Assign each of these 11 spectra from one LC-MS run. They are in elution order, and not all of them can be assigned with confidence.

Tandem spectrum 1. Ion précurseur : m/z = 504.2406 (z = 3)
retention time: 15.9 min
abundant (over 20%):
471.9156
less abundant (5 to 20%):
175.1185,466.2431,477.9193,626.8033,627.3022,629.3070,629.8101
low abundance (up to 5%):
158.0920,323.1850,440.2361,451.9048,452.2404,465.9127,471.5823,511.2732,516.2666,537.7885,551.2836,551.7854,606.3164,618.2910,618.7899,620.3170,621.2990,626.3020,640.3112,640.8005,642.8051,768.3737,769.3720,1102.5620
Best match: [TMTpro]-S[Phospho]RDQEAGAHR
Confidence: highly likely
Molecular formula: C51[13C]7H97N20[15N]2O23P
Calculated monoisotopic mass: 1509.7010 Da
Precursor error: -0.7 ppm
Bonds covered: 5 of 9
Protein's organism: Homo sapiens
Fragment ions:
y1-NH3	158.0920
y1	175.1185
b3-H3PO4²⁺	323.1850
y4	440.2361
p-H3PO4³⁺	471.5823
y5	511.2732
b8-H3PO4²⁺	551.2836
y6	640.3112
y7	768.3737

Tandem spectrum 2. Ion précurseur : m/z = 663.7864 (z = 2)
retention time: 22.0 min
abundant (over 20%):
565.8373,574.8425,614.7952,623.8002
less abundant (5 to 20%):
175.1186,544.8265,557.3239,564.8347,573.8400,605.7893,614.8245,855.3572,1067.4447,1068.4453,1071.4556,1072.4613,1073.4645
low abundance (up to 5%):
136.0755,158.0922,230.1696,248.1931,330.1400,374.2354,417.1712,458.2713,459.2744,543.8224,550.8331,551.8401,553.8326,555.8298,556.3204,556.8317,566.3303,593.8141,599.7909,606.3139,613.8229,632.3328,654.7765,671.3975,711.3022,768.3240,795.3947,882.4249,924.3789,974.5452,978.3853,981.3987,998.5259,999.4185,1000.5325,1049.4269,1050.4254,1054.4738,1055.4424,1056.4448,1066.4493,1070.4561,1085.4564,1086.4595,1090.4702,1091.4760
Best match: [TMTpro]-S[Phospho]SGGGYSGDR
Confidence: almost certain
Molecular formula: C44[13C]7H81N14[15N]2O23P
Calculated monoisotopic mass: 1325.5574 Da
Precursor error: +0.7 ppm
Bonds covered: 4 of 9
Protein's organism: Homo sapiens
Fragment ions:
imm(Y)	136.0755
y1-NH3	158.0922
y1	175.1186
y3-NH3	330.1400
y4-NH3	417.1712
p-H3PO4²⁺	614.7952
b5-H3PO4	632.3328
p-H2O²⁺	654.7765
y7	711.3022
y8	768.3240
b6-H3PO4	795.3947
y9	855.3572
b7-H3PO4	882.4249
b9-H3PO4	1054.4738

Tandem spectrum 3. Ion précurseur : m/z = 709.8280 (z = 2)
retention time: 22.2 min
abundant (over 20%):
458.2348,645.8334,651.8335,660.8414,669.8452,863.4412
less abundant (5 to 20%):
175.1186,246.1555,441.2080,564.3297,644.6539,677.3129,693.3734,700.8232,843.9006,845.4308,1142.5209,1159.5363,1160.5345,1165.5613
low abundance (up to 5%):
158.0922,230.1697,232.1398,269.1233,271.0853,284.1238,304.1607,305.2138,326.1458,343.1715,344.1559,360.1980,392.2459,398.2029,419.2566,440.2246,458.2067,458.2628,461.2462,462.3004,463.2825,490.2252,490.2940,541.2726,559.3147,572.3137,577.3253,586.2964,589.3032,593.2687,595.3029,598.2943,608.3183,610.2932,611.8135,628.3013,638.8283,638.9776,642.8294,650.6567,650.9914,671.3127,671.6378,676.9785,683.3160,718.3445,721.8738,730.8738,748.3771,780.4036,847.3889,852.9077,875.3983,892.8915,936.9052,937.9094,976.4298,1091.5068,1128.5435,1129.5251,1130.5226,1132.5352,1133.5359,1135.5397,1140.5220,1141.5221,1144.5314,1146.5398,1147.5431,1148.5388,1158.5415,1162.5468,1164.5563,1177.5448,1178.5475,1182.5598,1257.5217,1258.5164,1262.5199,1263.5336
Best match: [TMTpro]-SATEST[Phospho]PGER
Confidence: almost certain
Molecular formula: C48[13C]7H93N14[15N]2O25P
Calculated monoisotopic mass: 1417.6411 Da
Precursor error: +0.2 ppm
Bonds covered: 8 of 9
Protein's organism: Homo sapiens
Fragment ions:
y1-NH3	158.0922
y1	175.1186
internal PGE	284.1238
y2	304.1607
tag ion	305.2138
y3-H2O	343.1715
y3-NH3	344.1559
b1	392.2459
y4-H2O	440.2246
y4-NH3	441.2080
y4	458.2348
b2	463.2825
y5-H3PO4	541.2726
b3	564.3297
y6-H3PO4	628.3013
p-H3PO4²⁺	660.8414
b4	693.3734
p-H2O²⁺	700.8232
b5	780.4036
b6-H3PO4	863.4412

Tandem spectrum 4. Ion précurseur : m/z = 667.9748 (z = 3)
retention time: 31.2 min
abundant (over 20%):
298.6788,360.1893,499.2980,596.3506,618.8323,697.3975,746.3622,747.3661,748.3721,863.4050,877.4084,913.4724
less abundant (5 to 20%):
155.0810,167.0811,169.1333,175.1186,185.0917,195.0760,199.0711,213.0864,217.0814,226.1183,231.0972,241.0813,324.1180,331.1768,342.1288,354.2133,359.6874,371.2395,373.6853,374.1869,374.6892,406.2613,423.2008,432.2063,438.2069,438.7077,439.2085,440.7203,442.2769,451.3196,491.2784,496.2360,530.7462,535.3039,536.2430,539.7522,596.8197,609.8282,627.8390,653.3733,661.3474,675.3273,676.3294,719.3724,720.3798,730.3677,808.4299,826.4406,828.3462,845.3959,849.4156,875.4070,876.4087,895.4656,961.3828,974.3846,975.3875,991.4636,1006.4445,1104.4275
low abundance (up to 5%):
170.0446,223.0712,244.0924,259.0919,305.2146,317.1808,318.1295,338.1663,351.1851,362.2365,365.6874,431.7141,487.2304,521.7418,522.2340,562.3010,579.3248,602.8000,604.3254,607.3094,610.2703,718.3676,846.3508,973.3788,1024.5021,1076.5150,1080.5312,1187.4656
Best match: [TMTpro]-TES[Phospho]GSDQSETPGAPVR
Confidence: almost certain
Molecular formula: C72[13C]7H130N21[15N]2O35P
Calculated monoisotopic mass: 2000.9013 Da
Precursor error: +0.6 ppm
Bonds covered: 12 of 15
Protein's organism: Homo sapiens
Fragment ions:
y1	175.1186
internal PGA	226.1183
y6²⁺	298.6788
tag ion	305.2146
internal SET	318.1295
y3-NH3	354.2133
y3	371.2395
b1	406.2613
y4	442.2769
y5	499.2980
b2	535.3039
y6-NH3	579.3248
y6	596.3506
b3-H3PO4	604.3254
b4-H3PO4	661.3474
y7	697.3975
b5-H3PO4	748.3721
y8-H2O	808.4299
y8	826.4406
b5-H2O	828.3462
b5	846.3508
b6-H3PO4	863.4050
y9-H2O	895.4656
y9	913.4724
b6	961.3828
b7-H3PO4	991.4636
y10-NH3	1024.5021

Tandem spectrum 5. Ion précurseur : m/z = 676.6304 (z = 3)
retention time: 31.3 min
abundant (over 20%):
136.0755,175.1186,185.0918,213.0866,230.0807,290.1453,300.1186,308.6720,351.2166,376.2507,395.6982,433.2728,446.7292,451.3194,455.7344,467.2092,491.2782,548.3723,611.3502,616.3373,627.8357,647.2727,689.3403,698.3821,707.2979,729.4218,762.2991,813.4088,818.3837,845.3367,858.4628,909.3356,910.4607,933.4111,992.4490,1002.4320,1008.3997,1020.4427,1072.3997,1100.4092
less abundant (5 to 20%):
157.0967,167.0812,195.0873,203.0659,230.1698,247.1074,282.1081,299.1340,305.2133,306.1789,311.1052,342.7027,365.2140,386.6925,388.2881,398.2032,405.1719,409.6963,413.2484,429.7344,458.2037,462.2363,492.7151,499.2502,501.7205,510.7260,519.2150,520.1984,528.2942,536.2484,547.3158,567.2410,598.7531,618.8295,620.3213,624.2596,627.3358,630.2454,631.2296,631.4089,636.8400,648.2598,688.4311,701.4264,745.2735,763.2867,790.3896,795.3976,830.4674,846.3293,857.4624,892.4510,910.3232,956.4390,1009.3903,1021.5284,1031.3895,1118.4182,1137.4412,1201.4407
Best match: [TMTpro]-ADES[Phospho]EDSPDSC[Carbamidomethyl]K[TMTpro]
Confidence: almost certain
Molecular formula: C66[13C]14H129N16[15N]4O36PS
Calculated monoisotopic mass: 2026.8688 Da
Precursor error: +0.3 ppm
Bonds covered: 9 of 11
Protein's organism: Homo sapiens
Fragment ions:
internal DSP-H2O	282.1081
internal DSP	300.1186
tag ion	305.2133
y2²⁺	306.1789
b1	376.2507
y4-H2O²⁺	398.2032
y5-H2O²⁺	446.7292
y1	451.3194
y5²⁺	455.7344
b2	491.2782
y6²⁺	499.2502
y2	611.3502
b3	620.3213
b4-H3PO4	689.3403
y3	698.3821
y4-H2O	795.3976
y4	813.4088
b5-H3PO4	818.3837
y5-H2O	892.4510
y5	910.4607
b6-H3PO4	933.4111
b7-H3PO4	1020.4427
b6	1031.3895
b7-H2O	1100.4092
b7	1118.4182

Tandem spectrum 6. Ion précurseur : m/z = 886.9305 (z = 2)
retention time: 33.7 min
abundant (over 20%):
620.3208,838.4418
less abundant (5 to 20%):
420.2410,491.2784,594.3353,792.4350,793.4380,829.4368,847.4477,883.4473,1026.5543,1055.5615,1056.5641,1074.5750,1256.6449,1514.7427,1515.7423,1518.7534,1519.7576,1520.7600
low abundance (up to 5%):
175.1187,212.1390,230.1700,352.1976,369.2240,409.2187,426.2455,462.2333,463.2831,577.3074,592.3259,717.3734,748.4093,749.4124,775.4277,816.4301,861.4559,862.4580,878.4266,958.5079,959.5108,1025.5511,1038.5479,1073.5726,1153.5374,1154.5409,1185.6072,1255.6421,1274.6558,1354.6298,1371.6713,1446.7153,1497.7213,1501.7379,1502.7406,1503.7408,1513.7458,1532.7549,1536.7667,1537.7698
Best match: [TMTpro]-DAEPPS[Phospho]PTPAGPPR
Confidence: almost certain
Molecular formula: C68[13C]7H119N18[15N]2O27P
Calculated monoisotopic mass: 1771.8467 Da
Precursor error: -0.1 ppm
Bonds covered: 9 of 13
Protein's organism: Homo sapiens
Fragment ions:
y1	175.1187
y3-NH3	352.1976
y3	369.2240
y4-NH3	409.2187
b1	420.2410
y4	426.2455
a2	463.2831
b2	491.2784
y6-NH3	577.3074
a3	592.3259
y6	594.3353
b3	620.3208
b4	717.3734
y8	792.4350
y9-H3PO4	861.4559
y9-H3PO4 13C	862.4580
b6-H3PO4	883.4473
y10-H3PO4	958.5079
y11-H3PO4	1055.5615
y11	1153.5374
y13-H3PO4	1255.6421

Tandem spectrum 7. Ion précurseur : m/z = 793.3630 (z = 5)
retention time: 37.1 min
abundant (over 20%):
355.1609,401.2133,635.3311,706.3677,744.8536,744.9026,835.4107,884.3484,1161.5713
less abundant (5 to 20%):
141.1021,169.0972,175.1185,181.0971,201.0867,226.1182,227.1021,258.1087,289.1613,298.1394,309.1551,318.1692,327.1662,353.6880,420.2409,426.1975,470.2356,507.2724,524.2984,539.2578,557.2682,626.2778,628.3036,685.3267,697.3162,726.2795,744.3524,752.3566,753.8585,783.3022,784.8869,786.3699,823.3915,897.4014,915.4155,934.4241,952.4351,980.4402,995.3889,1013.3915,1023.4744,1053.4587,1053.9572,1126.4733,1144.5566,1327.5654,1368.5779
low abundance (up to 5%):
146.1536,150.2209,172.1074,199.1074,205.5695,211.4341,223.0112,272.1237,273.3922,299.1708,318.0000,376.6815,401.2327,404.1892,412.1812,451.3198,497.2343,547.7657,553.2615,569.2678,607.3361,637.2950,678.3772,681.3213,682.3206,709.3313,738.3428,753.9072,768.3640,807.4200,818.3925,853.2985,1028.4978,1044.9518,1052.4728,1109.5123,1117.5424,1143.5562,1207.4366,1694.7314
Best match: [TMTpro]-DSQAEPTQPEQAAEAPAEGGPQTNQLETGASS[Phospho]PER
Confidence: almost certain
Molecular formula: C153[13C]7H254N45[15N]2O68P
Calculated monoisotopic mass: 3961.7775 Da
Precursor error: +0.3 ppm
Bonds covered: 16 of 34
Protein's organism: Homo sapiens
Fragment ions:
internal AP-CO	141.1021
internal AP	169.0972
y1	175.1185
internal PT-H2O	181.0971
internal PT	199.1074
internal AE	201.0867
internal QP	226.1182
internal EP	227.1021
internal EQ	258.1087
internal AAE	272.1237
internal AEP	298.1394
internal PTQ-H2O	309.1551
internal PTQ	327.1662
internal QPE	355.1609
y3	401.2133
internal PAEGG	412.1812
b1	420.2409
internal QAEP	426.1975
y4-H3PO4	470.2356
internal PEQAA	497.2343
b2	507.2724
internal PTQPE	553.2615
y5-H3PO4	557.2682
internal PQTNQ	569.2678
a3	607.3361
internal PEQAAE	626.2778
y6-H3PO4	628.3036
b3	635.3311
a4	678.3772
internal PTQPEQ	681.3213
y7-H3PO4	685.3267
b4	706.3677
y6	726.2795
y7	783.3022
y8-H3PO4	786.3699
a5	807.4200
b5	835.4107
y8	884.3484
y9-H3PO4	915.4155
y9-H2O	995.3889
y9	1013.3915
y10-H3PO4	1028.4978
y20-NH3²⁺	1044.9518
y20²⁺	1053.4587
y20²⁺ 13C	1053.9572
y10	1126.4733
b8-H2O	1143.5562
b8-H2O 13C	1144.5566
b8	1161.5713
y12	1368.5779
y15	1694.7314

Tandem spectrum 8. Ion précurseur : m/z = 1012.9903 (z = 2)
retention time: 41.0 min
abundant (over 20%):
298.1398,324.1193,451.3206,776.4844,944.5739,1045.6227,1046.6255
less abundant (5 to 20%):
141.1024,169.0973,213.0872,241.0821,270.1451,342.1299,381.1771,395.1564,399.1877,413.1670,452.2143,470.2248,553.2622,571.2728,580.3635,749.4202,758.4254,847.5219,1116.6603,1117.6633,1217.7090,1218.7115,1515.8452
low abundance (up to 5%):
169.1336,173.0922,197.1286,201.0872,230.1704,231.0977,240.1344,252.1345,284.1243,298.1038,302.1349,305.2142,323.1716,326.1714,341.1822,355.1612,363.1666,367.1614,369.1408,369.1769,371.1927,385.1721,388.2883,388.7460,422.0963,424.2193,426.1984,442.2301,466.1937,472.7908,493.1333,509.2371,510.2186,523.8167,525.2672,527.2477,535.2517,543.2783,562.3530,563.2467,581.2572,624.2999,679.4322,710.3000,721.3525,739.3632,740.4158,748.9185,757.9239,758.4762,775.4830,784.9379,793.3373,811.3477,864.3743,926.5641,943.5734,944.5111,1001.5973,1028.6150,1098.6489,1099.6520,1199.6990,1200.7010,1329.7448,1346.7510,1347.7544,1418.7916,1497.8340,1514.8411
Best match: [Acetyl]-S[Phospho]ETAPAETATPAPVEK[TMTpro]
Confidence: highly likely
Not ruled out: [Acetyl]-SET[Phospho]APAETATPAPVEK[TMTpro], less likely
Molecular formula: C78[13C]7H139N18[15N]2O34P
Calculated monoisotopic mass: 2023.9676 Da
Precursor error: -0.8 ppm
Bonds covered: 11 of 15
Protein's organism: Homo sapiens
Fragment ions (first sequence):
internal AP-CO	141.1024
internal AP	169.0973
internal PV-CO	169.1336
internal TA	173.0922
internal PV	197.1286
internal AE	201.0872
internal ET-H2O	213.0872
internal ET	231.0977
internal APA	240.1344
b2-H3PO4	241.0821
internal TAP-H2O	252.1345
internal TAP	270.1451
internal ETA-H2O	284.1243
internal PAE	298.1398
internal ETA	302.1349
tag ion	305.2142
internal PVE	326.1714
internal TAPA	341.1822
b3-H3PO4	342.1299
internal APAE	369.1769
internal TATP	371.1927
internal ETAP	399.1877
b4-H3PO4	413.1670
b3-H2O	422.0963
y1	451.3206
internal PAETA	470.2248
b4-H2O	493.1333
b5-H3PO4	510.2186
y2-H2O	562.3530
internal PAETAT	571.2728
y2	580.3635
b6-H3PO4	581.2572
y3	679.4322
b7-H3PO4	710.3000
y12-H2O²⁺	748.9185
y12²⁺	757.9239
y4-H2O	758.4762
y4	776.4844
b8-H3PO4	811.3477
y5	847.5219
y6-H2O	926.5641
y6	944.5739
y7	1045.6227
y7 13C	1046.6255
y8-H2O	1098.6489
y8-H2O 13C	1099.6520
y8	1116.6603
y8 13C	1117.6633
y9-H2O	1199.6990
y9	1217.7090
y10	1346.7510
y12	1514.8411

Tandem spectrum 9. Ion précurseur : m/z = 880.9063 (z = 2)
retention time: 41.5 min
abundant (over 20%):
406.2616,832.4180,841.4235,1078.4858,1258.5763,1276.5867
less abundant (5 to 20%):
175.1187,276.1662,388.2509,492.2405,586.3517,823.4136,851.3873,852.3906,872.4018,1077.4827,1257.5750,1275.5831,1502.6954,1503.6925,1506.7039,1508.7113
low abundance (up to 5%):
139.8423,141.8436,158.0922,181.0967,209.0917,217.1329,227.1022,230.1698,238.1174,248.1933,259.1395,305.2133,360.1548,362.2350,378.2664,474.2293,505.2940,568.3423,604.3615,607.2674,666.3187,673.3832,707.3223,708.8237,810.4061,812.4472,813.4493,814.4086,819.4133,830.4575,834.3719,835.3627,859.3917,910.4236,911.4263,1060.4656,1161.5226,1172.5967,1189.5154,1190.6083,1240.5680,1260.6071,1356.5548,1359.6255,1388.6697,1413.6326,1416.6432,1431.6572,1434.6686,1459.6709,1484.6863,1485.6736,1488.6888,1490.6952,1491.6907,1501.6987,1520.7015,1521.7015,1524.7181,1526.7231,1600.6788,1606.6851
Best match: [TMTpro]-T[Phospho]PTPEPFDSETR
Confidence: more likely than not
Not ruled out: [TMTpro]-TPT[Phospho]PEPFDSETR, less likely
Protein's organism: Homo sapiens
Fragment ions (first sequence):
y1-NH3	158.0922
y1	175.1187
y2-NH3	259.1395
y2	276.1662
tag ion	305.2133
internal PFD	360.1548
y4-H2O	474.2293
y4	492.2405
b3-H3PO4	586.3517
y5	607.2674
b3-H2O	666.3187
b5-H3PO4	812.4472
y7	851.3873
b5	910.4236
y9-NH3	1060.4656
y9	1077.4827
y11-H2O	1257.5750
y11	1275.5831

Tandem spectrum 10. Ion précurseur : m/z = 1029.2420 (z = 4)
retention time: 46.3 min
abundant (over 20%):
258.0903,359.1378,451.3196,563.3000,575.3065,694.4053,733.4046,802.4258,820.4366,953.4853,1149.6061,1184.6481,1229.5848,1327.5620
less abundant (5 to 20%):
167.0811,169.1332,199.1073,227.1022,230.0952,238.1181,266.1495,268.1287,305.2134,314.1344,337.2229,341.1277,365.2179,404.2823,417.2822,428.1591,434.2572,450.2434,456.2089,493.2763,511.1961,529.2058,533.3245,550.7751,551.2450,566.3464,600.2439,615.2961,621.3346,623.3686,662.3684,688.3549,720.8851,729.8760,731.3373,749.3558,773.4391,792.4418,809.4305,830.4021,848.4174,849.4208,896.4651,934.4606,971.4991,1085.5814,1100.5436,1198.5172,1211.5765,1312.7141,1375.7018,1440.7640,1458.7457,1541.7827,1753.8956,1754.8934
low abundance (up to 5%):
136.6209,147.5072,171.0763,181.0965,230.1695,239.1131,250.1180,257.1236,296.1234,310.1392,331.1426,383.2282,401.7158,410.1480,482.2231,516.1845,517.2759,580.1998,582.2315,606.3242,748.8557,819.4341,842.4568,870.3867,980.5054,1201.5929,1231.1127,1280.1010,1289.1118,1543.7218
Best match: [TMTpro]-VEEASPPAVQQPTDPAS[Phospho]PTVATT[Phospho]PEPVGSDAGDK[TMTpro]
Confidence: more likely than not
Not ruled out: [TMTpro]-VEEASPPAVQQPTDPASPT[Phospho]VATT[Phospho]PEPVGSDAGDK[TMTpro], less likely; [TMTpro]-VEEASPPAVQQPTDPASPTVAT[Phospho]T[Phospho]PEPVGSDAGDK[TMTpro], less likely
Protein's organism: Homo sapiens
Fragment ions (first sequence):
internal PT-H2O	181.0965
internal PT	199.1073
internal PE	227.1022
internal QQ	257.1236
internal PPA	266.1495
internal PTD-H2O	296.1234
tag ion	305.2134
internal PTD	314.1344
internal PPAV	365.2179
b1	404.2823
y1	451.3196
internal PVGSD	456.2089
internal PTDPA	482.2231
internal PPAVQ	493.2763
b2	533.3245
y2	566.3464
y9²⁺	575.3065
internal PPAVQQ	621.3346
y3	623.3686
b3	662.3684
y11²⁺	688.3549
y4	694.4053
y12-H3PO4²⁺	729.8760
b4	733.4046
a5	792.4418
b5-H2O	802.4258
y5	809.4305
b5	820.4366
y6	896.4651
y7	953.4853
b8	1085.5814
y9	1149.6061
b9	1184.6481
b10	1312.7141
y11	1375.7018
b11	1440.7640
y12-H3PO4	1458.7457
b14	1753.8956
b14 13C	1754.8934

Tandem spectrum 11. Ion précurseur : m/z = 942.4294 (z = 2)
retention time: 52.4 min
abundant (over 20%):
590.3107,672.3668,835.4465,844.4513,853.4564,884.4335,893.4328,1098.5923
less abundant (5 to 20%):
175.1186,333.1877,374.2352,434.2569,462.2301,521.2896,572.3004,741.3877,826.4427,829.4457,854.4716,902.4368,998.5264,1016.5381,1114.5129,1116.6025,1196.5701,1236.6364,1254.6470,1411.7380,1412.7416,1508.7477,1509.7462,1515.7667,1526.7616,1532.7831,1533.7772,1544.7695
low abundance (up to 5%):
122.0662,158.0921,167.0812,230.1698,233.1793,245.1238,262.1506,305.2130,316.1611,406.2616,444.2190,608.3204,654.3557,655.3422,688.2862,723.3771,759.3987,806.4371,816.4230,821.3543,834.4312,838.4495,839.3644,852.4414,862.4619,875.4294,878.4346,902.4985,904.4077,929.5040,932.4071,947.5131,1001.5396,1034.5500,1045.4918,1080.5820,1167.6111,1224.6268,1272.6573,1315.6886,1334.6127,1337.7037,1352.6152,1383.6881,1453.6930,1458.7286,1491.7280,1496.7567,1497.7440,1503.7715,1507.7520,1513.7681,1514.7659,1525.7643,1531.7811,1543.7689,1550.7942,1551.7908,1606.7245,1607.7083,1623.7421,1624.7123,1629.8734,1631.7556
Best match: [TMTpro]-ESS[Phospho]PFLS[Phospho]PLEASR
Confidence: almost certain
Molecular formula: C70[13C]7H125N17[15N]2O31P2
Calculated monoisotopic mass: 1882.8440 Da
Precursor error: +0.1 ppm
Bonds covered: 10 of 12
Protein's organism: Homo sapiens
Fragment ions:
y1-NH3	158.0921
y1	175.1186
y2-NH3	245.1238
y2	262.1506
tag ion	305.2130
y3-NH3	316.1611
y3	333.1877
a1	406.2616
b1	434.2569
y4-H2O	444.2190
y4	462.2301
b2	521.2896
b3-H3PO4	590.3107
y6-H2O	654.3557
y6-NH3	655.3422
y6	672.3668
b3	688.2862
y7-H3PO4	741.3877
y7-H2O	821.3543
b5-H3PO4	834.4312
y7	839.3644
y8-H3PO4	854.4716
p-H3PO4²⁺	893.4328
a5	904.4077
b5	932.4071
b6-H3PO4	947.5131
y9-H3PO4	1001.5396
b6	1045.4918
y10-H3PO4	1098.5923
b7-H3PO4	1114.5129
y10	1196.5701
y12-H3PO4	1352.6152
b10-H3PO4	1453.6930

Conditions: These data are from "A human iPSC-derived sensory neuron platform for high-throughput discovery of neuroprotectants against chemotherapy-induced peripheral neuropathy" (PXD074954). Material from Homo sapiens was analysed. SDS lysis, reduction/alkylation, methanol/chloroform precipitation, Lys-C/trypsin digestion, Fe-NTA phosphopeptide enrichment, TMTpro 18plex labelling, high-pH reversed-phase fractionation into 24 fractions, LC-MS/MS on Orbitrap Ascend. Recorded for this sample: run type: fraction series; extract: Fe-NTA phosphopeptide enrichment; fraction: 17. Protein cleavage by trypsin. Instrument used: Orbitrap Ascend. Fragmentation used: HCD.